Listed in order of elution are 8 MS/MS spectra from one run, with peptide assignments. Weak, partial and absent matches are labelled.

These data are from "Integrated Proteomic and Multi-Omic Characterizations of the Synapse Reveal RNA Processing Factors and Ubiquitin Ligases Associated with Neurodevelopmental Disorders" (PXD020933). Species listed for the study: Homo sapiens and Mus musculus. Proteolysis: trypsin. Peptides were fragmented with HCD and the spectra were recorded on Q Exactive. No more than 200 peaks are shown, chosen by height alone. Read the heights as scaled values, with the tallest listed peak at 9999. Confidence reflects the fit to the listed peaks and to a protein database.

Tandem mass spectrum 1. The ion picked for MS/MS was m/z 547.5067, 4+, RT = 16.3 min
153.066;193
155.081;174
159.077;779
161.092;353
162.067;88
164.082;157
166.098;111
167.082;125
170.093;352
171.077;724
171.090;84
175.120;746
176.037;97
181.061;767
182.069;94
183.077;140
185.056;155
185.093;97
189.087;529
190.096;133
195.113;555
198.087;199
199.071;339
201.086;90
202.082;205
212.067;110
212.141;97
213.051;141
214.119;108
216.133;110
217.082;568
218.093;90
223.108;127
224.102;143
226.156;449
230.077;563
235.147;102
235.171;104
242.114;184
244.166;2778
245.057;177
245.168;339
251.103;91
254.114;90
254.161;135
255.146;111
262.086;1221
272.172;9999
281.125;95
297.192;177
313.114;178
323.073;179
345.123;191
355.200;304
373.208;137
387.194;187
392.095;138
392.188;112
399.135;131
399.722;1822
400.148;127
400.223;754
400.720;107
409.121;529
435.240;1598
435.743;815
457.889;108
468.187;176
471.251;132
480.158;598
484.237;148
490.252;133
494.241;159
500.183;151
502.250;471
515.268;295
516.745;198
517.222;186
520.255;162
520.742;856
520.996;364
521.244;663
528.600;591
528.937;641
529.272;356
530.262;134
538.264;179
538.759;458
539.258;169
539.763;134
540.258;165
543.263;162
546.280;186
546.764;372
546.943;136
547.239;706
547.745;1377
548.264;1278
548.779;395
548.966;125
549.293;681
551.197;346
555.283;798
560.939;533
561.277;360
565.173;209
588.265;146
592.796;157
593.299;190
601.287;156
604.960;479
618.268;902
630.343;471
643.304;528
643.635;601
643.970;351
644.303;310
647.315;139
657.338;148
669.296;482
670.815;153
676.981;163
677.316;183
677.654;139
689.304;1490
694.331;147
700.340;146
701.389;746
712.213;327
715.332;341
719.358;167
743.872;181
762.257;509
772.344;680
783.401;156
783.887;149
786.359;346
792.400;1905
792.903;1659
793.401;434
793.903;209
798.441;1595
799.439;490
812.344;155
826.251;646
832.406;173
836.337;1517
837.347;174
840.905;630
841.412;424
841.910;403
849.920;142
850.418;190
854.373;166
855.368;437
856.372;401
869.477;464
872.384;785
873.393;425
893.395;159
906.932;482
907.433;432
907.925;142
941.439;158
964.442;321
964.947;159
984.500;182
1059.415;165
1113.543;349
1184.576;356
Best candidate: ASTDNS[Formyl]PSSKAEDAPAKEEPK
Estimated probability: 85%
Next best: other (confidence 15%)
Assignments:
mz,ion
244.166,y(2) +PK
373.208,y(3) +E
502.250,y(4) +E
630.343,y(5) +K
701.389,y(6) +A
798.441,y(7) +P
399.722,y(7) 2+
869.477,y(8) +A
435.240,y(8) 2+
984.500,y(9) +D
1113.543,y(10) +E
1184.576,y(11) +A
592.796,y(11) 2+
743.872,y(14) 2+ +SSK
792.400,y(15) 2+ +P
528.600,y(15) 3+
849.920,y(16) 2+ +S[Formyl]
906.932,y(17) 2+ +N
604.960,y(17) 3+
964.442,y(18) 2+ +D
643.304,y(18) 3+
676.981,y(19) 3+ +T
159.077,b(2) +AS
226.156,y(2)-H2O
355.200,y(3)-H2O
484.237,y(4)-H2O
783.401,y(15)-H2O 2+
783.887,y(15)-NH3 2+
840.905,y(16)-H2O 2+
242.114,b(3)-H2O
297.192,internal-PAK
245.168,y(2) isotope
400.223,y(7) 2+ isotope
435.743,y(8) 2+ isotope
528.937,y(15) 3+ isotope
529.272,y(15) 3+ 2nd isotope
593.299,y(11) 2+ isotope
643.635,y(18) 3+ isotope
643.970,y(18) 3+ 2nd isotope
644.303,y(18) 3+ 3rd isotope
677.316,y(19) 3+ isotope
677.654,y(19) 3+ 2nd isotope
792.903,y(15) 2+ isotope
793.401,y(15) 2+ 2nd isotope
793.903,y(15) 2+ 3rd isotope
799.439,y(7) isotope
841.412,y(16)-H2O 2+ isotope
841.910,y(16)-H2O 2+ 2nd isotope
850.418,y(16) 2+ isotope
907.433,y(17) 2+ isotope
964.947,y(18) 2+ isotope

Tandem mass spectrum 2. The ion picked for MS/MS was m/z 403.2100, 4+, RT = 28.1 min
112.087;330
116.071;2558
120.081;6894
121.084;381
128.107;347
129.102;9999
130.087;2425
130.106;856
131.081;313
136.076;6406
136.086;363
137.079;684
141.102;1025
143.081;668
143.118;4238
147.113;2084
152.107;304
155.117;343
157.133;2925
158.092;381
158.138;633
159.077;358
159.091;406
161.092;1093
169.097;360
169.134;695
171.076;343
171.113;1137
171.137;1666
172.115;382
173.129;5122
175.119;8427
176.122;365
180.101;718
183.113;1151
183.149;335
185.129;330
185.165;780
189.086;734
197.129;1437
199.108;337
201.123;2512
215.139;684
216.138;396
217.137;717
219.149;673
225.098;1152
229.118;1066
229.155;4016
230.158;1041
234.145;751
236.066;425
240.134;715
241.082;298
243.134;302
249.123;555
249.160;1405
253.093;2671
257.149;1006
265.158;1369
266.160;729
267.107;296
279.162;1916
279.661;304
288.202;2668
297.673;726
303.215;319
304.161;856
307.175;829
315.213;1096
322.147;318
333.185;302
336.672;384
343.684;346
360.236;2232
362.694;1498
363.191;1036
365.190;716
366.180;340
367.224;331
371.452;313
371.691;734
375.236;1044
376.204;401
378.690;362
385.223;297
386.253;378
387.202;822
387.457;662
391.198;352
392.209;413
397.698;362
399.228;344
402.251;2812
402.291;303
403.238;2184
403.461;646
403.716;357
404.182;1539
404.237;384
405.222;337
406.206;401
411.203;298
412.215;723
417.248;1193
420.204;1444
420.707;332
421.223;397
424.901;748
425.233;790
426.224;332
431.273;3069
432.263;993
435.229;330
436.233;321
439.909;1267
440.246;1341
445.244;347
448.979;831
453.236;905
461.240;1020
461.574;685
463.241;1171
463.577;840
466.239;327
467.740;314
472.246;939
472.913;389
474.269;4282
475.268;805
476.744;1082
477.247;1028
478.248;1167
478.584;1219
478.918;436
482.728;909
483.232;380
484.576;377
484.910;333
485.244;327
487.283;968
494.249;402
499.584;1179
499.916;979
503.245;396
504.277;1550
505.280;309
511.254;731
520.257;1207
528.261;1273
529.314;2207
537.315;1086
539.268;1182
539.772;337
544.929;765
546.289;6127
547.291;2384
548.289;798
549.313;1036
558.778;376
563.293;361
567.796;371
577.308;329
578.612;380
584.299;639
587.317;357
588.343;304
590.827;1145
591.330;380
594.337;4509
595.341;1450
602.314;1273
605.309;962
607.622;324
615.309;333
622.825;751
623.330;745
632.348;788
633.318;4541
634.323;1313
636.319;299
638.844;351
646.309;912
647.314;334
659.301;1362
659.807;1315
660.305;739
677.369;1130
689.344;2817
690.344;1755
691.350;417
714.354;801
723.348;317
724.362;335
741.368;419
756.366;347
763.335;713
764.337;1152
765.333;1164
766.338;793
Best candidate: LDHKFDLM[Oxidation]YAK[Carbamidomethyl]R
Estimated probability: 90%
Next best: -
Assignments:
mz,ion
175.119,y(1) +R
360.236,y(2) +K[Carbamidomethyl]
431.273,y(3) +A
216.138,y(3) 2+
594.337,y(4) +Y
297.673,y(4) 2+
741.368,y(5) +M[Oxidation]
558.778,y(8) 2+ +FDL
622.825,y(9) 2+ +K
461.240,y(10) 3+ +H
499.584,y(11) 3+ +D
229.118,b(2) +LD
366.180,b(3) +H
756.366,b(6) +KFD
378.690,b(6) 2+
435.229,b(7) 2+ +L
158.092,y(1)-NH3
577.308,y(4)-NH3
677.369,y(5)-CH4SO
590.827,y(9)-CH4SO 2+
426.224,b(7)-H2O 2+
201.123,a(2)
391.198,internal-KFD
112.087,imm. R-NH3
120.081,imm. F
136.076,imm. Y
121.084,imm. F isotope
137.079,imm. Y isotope
176.122,y(1) isotope
461.574,y(10) 3+ isotope
499.916,y(11) 3+ isotope
591.330,y(9)-CH4SO 2+ isotope
595.341,y(4) isotope
623.330,y(9) 2+ isotope

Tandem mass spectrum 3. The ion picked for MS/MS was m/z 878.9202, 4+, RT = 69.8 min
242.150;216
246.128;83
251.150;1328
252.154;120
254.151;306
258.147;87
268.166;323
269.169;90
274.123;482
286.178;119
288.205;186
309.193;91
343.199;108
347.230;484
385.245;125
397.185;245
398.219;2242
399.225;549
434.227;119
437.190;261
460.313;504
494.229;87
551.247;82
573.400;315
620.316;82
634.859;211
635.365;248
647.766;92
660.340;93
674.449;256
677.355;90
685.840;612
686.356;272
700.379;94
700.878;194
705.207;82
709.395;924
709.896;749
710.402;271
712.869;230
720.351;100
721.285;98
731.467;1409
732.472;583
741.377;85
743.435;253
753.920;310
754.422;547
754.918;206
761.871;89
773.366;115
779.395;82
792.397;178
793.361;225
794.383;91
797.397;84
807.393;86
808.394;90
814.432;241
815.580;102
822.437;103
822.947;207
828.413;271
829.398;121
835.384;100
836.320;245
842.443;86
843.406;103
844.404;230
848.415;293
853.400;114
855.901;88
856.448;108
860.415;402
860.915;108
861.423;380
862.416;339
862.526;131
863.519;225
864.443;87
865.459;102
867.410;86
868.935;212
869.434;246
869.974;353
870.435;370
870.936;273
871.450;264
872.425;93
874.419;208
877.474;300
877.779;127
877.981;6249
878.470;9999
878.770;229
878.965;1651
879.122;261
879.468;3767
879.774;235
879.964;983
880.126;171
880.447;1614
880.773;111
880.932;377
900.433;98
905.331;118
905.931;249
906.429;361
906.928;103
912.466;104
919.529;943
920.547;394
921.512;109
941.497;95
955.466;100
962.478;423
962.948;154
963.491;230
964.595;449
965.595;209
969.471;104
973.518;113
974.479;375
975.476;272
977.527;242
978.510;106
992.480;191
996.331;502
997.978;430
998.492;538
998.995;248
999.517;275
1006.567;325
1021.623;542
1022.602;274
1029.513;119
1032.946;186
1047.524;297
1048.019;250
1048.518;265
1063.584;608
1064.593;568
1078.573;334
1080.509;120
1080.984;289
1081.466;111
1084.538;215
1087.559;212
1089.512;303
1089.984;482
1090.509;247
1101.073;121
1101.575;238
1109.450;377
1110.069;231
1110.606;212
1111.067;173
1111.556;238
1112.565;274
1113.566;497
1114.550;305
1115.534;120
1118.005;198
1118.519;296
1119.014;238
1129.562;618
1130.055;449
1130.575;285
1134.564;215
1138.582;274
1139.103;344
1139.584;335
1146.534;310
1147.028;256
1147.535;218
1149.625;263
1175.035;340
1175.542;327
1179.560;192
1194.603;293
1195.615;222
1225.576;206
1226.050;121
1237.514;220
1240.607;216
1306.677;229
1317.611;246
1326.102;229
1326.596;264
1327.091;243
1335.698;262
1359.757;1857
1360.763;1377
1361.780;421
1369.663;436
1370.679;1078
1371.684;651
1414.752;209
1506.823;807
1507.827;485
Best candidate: KESESC[Carbamidomethyl]DC[Carbamidomethyl]LQGFQLTH[Carbamidomethyl]SLGGGTGSGMGTLLISK
Estimated probability: 65%
Next best: other (confidence 35%)
Assignments:
mz,ion
347.230,y(3) +ISK
460.313,y(4) +L
573.400,y(5) +L
674.449,y(6) +T
731.467,y(7) +G
862.526,y(8) +M
919.529,y(9) +G
1006.567,y(10) +S
1063.584,y(11) +G
1335.698,y(15)
865.459,y(18) 2+ +H[Carbamidomethyl]SL
1110.069,y(22) 2+
1138.582,y(23) 2+ +G
258.147,b(2) +KE
721.285,b(6)
836.320,b(7) +D
996.331,b(8) +C[Carbamidomethyl]
647.766,b(11) 2+ +LQG
1032.946,b(17) 2+
1118.005,b(19) 2+ +LG
1175.035,b(21) 2+ +GG
1326.102,b(25) 2+
856.448,y(18)-H2O 2+
1101.073,y(22)-H2O 2+
1101.575,y(22)-NH3 2+
1080.984,b(18)-NH3 2+
874.419,p-H2O 4+
343.199,internal-QLT
385.245,internal-GTLL
732.472,y(7) isotope
1064.593,y(11) isotope
1175.542,b(21) 2+ isotope
1326.596,b(25) 2+ isotope
1327.091,b(25) 2+ 2nd isotope

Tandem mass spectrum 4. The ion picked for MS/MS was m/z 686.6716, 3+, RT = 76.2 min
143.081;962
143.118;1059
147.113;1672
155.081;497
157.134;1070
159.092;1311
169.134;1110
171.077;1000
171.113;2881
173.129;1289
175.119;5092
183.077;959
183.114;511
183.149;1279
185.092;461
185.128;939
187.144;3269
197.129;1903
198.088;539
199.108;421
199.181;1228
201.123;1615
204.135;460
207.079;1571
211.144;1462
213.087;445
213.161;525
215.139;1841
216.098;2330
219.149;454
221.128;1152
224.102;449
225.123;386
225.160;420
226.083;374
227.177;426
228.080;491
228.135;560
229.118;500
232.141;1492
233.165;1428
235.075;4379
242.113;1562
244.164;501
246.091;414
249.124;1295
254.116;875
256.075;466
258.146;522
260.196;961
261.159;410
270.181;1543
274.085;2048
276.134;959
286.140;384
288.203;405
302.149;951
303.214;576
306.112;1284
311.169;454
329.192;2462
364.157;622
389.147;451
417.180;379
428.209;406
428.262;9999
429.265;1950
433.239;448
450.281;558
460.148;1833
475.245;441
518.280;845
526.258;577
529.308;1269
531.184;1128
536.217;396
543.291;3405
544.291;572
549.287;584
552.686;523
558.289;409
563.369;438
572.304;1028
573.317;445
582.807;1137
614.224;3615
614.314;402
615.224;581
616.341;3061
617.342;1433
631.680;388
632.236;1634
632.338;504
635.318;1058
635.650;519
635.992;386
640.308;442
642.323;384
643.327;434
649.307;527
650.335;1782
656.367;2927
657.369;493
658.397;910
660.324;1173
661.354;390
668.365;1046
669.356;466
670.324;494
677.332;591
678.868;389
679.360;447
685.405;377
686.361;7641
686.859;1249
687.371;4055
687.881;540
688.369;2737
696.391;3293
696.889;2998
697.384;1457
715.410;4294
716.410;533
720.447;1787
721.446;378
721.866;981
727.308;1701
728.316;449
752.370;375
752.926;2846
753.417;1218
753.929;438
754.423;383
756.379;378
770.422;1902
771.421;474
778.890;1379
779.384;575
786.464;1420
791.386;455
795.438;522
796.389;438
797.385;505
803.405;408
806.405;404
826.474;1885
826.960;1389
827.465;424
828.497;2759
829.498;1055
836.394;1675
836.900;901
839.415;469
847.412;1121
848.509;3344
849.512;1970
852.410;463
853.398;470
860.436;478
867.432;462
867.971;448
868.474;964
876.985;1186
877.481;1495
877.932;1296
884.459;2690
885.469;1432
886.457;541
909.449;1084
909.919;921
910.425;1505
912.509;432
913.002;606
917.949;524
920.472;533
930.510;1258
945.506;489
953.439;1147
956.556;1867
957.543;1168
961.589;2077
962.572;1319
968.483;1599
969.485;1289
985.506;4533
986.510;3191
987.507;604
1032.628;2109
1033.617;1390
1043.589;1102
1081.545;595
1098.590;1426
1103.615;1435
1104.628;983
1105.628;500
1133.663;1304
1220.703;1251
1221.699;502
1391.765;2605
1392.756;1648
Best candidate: [Acetyl]-AC[Carbamidomethyl]ADATLSQITNNIDPVGR
Estimated probability: 90%
Next best: -
Assignments:
mz,ion
175.119,y(1) +R
232.141,y(2) +G
428.262,y(4) +PV
543.291,y(5) +D
656.367,y(6) +I
770.422,y(7) +N
884.459,y(8) +N
985.506,y(9) +T
1098.590,y(10) +I
274.085,b(2) +[Acetyl]-AC[Carbamidomethyl]
460.148,b(4) +AD
531.184,b(5) +A
632.236,b(6) +T
526.258,y(5)-NH3
867.432,y(8)-NH3
968.483,y(9)-NH3
256.075,b(2)-H2O
614.224,b(6)-H2O
727.308,b(7)-H2O
246.091,a(2)
429.265,y(4) isotope
544.291,y(5) isotope
615.224,b(6)-H2O isotope
657.369,y(6) isotope
728.316,b(7)-H2O isotope
771.421,y(7) isotope
885.469,y(8) isotope
969.485,y(9)-NH3 isotope
986.510,y(9) isotope
987.507,y(9) 2nd isotope

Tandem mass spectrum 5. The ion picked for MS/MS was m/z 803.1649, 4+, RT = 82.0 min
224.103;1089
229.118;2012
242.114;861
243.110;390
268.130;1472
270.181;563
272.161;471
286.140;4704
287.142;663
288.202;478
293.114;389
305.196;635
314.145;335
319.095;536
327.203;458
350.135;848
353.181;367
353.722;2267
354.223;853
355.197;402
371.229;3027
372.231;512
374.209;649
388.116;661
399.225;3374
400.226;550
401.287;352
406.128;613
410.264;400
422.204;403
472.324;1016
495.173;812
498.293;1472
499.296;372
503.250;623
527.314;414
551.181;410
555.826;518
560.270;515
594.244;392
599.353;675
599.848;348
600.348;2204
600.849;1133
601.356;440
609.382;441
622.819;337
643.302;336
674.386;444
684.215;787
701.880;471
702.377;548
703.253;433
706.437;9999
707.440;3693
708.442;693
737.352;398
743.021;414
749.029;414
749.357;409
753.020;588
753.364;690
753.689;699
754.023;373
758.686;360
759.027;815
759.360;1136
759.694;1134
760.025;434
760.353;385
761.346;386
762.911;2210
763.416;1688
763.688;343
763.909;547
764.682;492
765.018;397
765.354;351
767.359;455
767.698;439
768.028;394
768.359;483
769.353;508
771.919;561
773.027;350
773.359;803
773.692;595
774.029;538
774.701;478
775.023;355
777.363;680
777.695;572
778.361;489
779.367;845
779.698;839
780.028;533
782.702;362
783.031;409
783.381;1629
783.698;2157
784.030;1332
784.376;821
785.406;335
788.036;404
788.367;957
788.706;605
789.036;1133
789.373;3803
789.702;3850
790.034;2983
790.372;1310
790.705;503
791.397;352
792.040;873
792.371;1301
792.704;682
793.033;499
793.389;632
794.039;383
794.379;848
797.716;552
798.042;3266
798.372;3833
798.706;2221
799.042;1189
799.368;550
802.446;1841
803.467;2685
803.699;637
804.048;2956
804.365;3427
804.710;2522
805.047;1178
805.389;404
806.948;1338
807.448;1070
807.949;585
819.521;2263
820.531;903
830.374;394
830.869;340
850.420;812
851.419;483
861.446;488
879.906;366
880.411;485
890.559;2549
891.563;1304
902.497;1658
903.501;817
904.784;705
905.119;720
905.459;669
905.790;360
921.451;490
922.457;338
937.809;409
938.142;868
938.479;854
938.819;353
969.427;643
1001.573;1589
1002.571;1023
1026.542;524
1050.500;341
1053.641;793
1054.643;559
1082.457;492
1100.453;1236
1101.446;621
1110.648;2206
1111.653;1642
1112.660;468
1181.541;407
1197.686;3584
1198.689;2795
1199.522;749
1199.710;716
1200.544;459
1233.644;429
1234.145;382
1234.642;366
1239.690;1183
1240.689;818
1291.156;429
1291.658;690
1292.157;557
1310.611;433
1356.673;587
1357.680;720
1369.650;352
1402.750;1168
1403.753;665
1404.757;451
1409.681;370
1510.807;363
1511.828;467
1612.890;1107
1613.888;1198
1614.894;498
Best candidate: [Delta:H(2)C(2)]-TTGIVMDSGDGVTHTVPIYEGYALPHAILR
Estimated probability: 90%
Next best: -
Assignments:
mz,ion
288.202,y(2) +LR
401.287,y(3) +I
472.324,y(4) +A
609.382,y(5) +H
305.196,y(5) 2+
706.437,y(6) +P
353.722,y(6) 2+
819.521,y(7) +L
410.264,y(7) 2+
890.559,y(8) +A
527.314,y(9) 2+ +Y
1110.648,y(10) +G
555.826,y(10) 2+
1239.690,y(11) +E
1402.750,y(12) +Y
701.880,y(12) 2+
1612.890,y(14) +PI
806.948,y(14) 2+
1233.644,y(23) 2+
1291.156,y(24) 2+ +D
1356.673,y(25) 2+ +M
904.784,y(25) 3+
937.809,y(26) 3+ +V
229.118,b(2) +[Delta:H(2)C(2)]-TT
286.140,b(3) +G
399.225,b(4) +I
498.293,b(5) +V
1050.500,b(20) 2+
268.130,b(3)-H2O
371.229,a(4)
270.181,internal-GIV
272.161,internal-TGI
293.114,internal-YE
350.135,internal-YEG
374.209,internal-PIY
503.250,internal-PIYE
560.270,internal-PIYEG
287.142,b(3) isotope
354.223,y(6) 2+ isotope
372.231,a(4) isotope
400.226,b(4) isotope
499.296,b(5) isotope
702.377,y(12) 2+ isotope
707.440,y(6) isotope
708.442,y(6) 2nd isotope
807.448,y(14) 2+ isotope
807.949,y(14) 2+ 2nd isotope
820.531,y(7) isotope
891.563,y(8) isotope
905.119,y(25) 3+ isotope
905.459,y(25) 3+ 2nd isotope
905.790,y(25) 3+ 3rd isotope
938.142,y(26) 3+ isotope
938.479,y(26) 3+ 2nd isotope
938.819,y(26) 3+ 3rd isotope
1111.653,y(10) isotope
1112.660,y(10) 2nd isotope
1234.145,y(23) 2+ isotope
1234.642,y(23) 2+ 2nd isotope
1240.689,y(11) isotope
1291.658,y(24) 2+ isotope
1292.157,y(24) 2+ 2nd isotope
1403.753,y(12) isotope
1404.757,y(12) 2nd isotope
1613.888,y(14) isotope
1614.894,y(14) 2nd isotope

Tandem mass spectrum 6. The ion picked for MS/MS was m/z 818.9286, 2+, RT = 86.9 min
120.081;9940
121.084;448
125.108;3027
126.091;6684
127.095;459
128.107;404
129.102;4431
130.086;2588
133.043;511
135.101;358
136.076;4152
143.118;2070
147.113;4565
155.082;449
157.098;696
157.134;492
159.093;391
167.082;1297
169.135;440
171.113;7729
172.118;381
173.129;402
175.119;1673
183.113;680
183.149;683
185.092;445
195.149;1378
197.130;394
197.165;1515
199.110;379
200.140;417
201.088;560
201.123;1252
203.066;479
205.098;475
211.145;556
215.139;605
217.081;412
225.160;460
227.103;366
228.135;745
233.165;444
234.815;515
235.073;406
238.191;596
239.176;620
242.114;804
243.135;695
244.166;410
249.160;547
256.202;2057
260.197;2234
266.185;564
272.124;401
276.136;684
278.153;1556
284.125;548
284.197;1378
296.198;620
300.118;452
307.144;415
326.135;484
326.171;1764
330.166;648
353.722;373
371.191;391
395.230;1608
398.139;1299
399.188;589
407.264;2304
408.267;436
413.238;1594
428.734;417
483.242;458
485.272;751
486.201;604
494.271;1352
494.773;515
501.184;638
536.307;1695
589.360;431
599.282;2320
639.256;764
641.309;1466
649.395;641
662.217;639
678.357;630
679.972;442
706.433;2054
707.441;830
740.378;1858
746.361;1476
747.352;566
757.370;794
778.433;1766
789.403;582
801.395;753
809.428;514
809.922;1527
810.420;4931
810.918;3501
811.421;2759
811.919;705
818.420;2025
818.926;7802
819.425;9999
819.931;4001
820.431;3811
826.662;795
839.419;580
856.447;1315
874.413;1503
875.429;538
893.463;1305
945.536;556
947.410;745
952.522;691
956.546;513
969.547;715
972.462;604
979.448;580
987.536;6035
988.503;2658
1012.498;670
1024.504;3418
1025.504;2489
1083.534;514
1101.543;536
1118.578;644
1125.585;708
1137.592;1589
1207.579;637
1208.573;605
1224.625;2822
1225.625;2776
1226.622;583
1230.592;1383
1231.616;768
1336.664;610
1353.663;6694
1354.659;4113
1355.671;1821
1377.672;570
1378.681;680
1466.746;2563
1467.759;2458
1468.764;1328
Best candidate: [Acetyl]-KIESLMDEIEFLK
Estimated probability: 90%
Next best: -
Assignments:
mz,ion
147.113,y(1) +K
260.197,y(2) +L
407.264,y(3) +F
536.307,y(4) +E
649.395,y(5) +I
778.433,y(6) +E
893.463,y(7) +D
1024.504,y(8) +M
1137.592,y(9) +L
1224.625,y(10) +S
1353.663,y(11) +E
1466.746,y(12) +I
171.113,b(1) +[Acetyl]-K
284.197,b(2) +I
413.238,b(3) +E
1101.543,b(9)
1230.592,b(10) +E
1377.672,b(11) +F
129.102,y(1)-H2O
130.086,y(1)-NH3
1207.579,y(10)-NH3
266.185,b(2)-H2O
395.230,b(3)-H2O
483.242,b(4)-NH3
1083.534,b(9)-H2O
143.118,a(1)
256.202,a(2)
809.922,p-H2O 2+
810.420,p-NH3 2+
818.926,p 2+
173.129,internal-SL-CO
183.113,internal-SL-H2O
201.123,internal-SL
215.139,internal-IE-CO
217.081,internal-ES
243.135,internal-IE
330.166,internal-IES
120.081,imm. F
121.084,imm. F isotope
172.118,b(1) isotope
408.267,y(3) isotope
810.918,p-NH3 2+ isotope
811.421,p-NH3 2+ 2nd isotope
811.919,p-NH3 2+ 3rd isotope
819.425,p 2+ isotope
819.931,p 2+ 2nd isotope
820.431,p 2+ 3rd isotope
1025.504,y(8) isotope
1208.573,y(10)-NH3 isotope
1225.625,y(10) isotope
1226.622,y(10) 2nd isotope
1354.659,y(11) isotope
1355.671,y(11) 2nd isotope
1378.681,b(11) isotope
1467.759,y(12) isotope
1468.764,y(12) 2nd isotope

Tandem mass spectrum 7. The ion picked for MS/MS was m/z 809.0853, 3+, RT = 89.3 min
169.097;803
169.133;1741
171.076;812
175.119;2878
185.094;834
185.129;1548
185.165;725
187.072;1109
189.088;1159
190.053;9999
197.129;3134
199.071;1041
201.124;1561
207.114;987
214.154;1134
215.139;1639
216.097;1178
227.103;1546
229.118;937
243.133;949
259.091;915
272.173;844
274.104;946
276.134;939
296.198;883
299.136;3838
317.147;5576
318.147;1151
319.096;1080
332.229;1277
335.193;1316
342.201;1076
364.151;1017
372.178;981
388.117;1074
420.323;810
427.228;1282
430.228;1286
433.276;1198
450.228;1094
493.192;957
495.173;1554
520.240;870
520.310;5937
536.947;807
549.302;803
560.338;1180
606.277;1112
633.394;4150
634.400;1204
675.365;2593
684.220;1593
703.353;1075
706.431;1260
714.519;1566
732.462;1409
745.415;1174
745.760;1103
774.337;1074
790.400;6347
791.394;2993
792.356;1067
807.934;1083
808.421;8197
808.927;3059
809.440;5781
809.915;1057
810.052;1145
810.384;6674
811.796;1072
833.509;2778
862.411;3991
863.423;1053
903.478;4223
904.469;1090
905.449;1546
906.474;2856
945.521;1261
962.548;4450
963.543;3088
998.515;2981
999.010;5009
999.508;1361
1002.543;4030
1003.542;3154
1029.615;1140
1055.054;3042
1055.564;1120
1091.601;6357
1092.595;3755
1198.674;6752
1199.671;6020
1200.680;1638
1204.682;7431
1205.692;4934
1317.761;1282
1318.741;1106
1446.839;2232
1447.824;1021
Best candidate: TSQIGESFEEILEETVISTK[Carbamidomethyl]K
Estimated probability: 65%
Next best: TSQIGESFEEILEETVISTKK[Carbamidomethyl] (confidence 10%); other (confidence 25%)
Localization is not certain.
Assignments, assuming the first:
mz,ion
332.229,y(2) +K[Carbamidomethyl]K
433.276,y(3) +T
520.310,y(4) +S
633.394,y(5) +I
732.462,y(6) +V
833.509,y(7) +T
962.548,y(8) +E
1091.601,y(9) +E
1204.682,y(10) +L
1317.761,y(11) +I
998.515,y(17) 2+
1055.054,y(18) 2+ +I
189.088,b(2) +TS
317.147,b(3) +Q
430.228,b(4) +I
945.521,y(8)-NH3
171.076,b(2)-H2O
299.136,b(3)-H2O
274.104,internal-GES
364.151,internal-ESF
372.178,internal-EEI
493.192,internal-ESFE
318.147,b(3) isotope
634.400,y(5) isotope
999.010,y(17) 2+ isotope
999.508,y(17) 2+ 2nd isotope
1055.564,y(18) 2+ isotope
1092.595,y(9) isotope
1205.692,y(10) isotope

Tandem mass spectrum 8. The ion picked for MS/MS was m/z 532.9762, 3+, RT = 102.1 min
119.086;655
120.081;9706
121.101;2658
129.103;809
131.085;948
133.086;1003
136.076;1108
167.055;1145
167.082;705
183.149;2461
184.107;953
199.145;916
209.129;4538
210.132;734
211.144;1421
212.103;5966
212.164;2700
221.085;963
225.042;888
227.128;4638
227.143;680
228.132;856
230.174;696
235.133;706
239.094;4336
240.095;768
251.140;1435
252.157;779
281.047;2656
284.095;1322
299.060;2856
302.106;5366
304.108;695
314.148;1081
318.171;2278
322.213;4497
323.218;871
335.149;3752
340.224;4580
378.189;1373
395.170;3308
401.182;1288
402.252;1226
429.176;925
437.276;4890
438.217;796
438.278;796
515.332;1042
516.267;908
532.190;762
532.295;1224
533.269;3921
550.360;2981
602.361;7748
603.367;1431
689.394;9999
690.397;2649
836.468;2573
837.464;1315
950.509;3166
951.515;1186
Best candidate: [Delta:H(2)C(2)]-ISLPLPNFSSLNLR
Estimated probability: 90%
Next best: -
Assignments:
mz,ion
402.252,y(3) +NLR
515.332,y(4) +L
602.361,y(5) +S
689.394,y(6) +S
836.468,y(7) +F
950.509,y(8) +N
227.143,b(2) +[Delta:H(2)C(2)]-IS
340.224,b(3) +L
437.276,b(4) +P
550.360,b(5) +L
209.129,b(2)-H2O
322.213,b(3)-H2O
199.145,a(2)
183.149,internal-LP-CO
184.107,internal-PN-CO
211.144,internal-LP
212.103,internal-PN
120.081,imm. F
210.132,b(2)-H2O isotope
323.218,b(3)-H2O isotope
438.278,b(4) isotope
603.367,y(5) isotope
690.397,y(6) isotope
837.464,y(7) isotope
951.515,y(8) isotope